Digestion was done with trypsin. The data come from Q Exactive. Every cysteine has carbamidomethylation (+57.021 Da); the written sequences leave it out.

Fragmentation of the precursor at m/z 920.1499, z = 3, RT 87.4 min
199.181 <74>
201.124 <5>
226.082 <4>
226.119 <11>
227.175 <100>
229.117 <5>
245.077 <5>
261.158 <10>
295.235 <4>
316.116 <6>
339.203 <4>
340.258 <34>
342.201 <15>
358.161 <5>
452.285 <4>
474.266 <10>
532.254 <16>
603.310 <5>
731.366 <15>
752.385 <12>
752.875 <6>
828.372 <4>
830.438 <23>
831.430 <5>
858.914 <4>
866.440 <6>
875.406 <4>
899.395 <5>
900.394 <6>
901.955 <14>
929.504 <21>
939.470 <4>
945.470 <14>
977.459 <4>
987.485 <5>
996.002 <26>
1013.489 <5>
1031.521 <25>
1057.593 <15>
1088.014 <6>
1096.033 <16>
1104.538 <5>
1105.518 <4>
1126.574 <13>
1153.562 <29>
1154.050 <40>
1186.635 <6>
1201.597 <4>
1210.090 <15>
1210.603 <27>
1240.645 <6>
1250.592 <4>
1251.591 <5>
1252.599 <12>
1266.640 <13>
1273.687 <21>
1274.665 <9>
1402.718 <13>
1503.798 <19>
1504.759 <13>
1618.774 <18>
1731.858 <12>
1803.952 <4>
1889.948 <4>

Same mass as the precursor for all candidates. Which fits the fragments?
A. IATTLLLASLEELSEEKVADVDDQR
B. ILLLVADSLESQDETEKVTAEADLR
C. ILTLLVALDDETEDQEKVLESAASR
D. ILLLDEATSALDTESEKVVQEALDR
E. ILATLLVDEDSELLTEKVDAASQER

Candidate D.

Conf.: 0.99
Fragment assignments:
199.181	a2
201.124	internal-LD-CO
227.175	b2
229.117	internal-LD
245.077	internal-DE
316.116	internal-DEA
340.258	b3
342.201	internal-LLD
358.161	internal-LDE
474.266	y4
603.310	y5
731.366	y6
752.385	y13++
830.438	y7
866.440	y15++
901.955	y16++
929.504	y8
945.470	y17++
987.485	y18-NH3++
996.002	y18++
1031.521	y19++
1057.593	y9
1096.033	y20++
1153.562	y21++
1186.635	y10
1201.597	y22-NH3++
1210.090	y22++
1266.640	y23++
1273.687	y11
1402.718	y12
1618.774	y14
1731.858	y15
1889.948	y17